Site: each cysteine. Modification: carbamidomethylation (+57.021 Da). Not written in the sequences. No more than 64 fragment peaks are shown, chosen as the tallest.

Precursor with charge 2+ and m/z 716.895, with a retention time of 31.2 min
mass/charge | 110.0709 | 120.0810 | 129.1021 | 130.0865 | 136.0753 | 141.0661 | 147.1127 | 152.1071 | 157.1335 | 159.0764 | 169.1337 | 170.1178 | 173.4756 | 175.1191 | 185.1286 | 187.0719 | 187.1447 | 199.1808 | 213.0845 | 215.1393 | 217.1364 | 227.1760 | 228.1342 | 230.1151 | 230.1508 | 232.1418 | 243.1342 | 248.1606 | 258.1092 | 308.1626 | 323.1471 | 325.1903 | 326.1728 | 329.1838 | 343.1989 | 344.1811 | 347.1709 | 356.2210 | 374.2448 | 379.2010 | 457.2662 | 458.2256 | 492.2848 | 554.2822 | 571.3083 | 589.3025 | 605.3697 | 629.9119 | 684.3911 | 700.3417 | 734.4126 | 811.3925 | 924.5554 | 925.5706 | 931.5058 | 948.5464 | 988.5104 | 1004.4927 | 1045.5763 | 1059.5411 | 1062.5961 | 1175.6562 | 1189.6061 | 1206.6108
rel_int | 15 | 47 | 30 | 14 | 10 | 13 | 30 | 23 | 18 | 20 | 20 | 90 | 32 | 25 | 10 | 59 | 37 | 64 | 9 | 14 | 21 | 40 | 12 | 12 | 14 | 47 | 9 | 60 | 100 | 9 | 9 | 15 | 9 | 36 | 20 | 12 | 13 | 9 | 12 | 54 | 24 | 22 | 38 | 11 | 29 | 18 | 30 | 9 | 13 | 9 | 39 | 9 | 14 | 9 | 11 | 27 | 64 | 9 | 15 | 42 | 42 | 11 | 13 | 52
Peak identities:
147.1127	y1
248.1606	y2
379.2010	y3
492.2848	y4
605.3697	y5
734.4126	y6
948.5464	y7
1062.5961	y8
187.0719	b2
258.1092	b3
129.1021	y1-H2O
130.0865	y1-NH3
230.1508	y2-H2O
811.3925	b7-NH3
159.0764	a2
230.1151	a3
356.2210	int(ELL)
457.2662	int(K[+86.0368]EL)
458.2256	int(NK[+86.0368]E)
571.3083	int(LNK[+86.0368]E)
Sequences that fit:
#1 ADALNK[+86.0368]ELLMTK, fairly confident
Modified residues: hydroxyisobutyrylation on K6 | Share of listed intensity explained: 40% | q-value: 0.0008 | Precursor neutral mass: 1431.775 Da | Stretches of unproven order: A1-D2

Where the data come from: The material is from Mus musculus. The protease here was trypsin. Recorded with HCD fragmentation (instrument: Q Exactive Plus).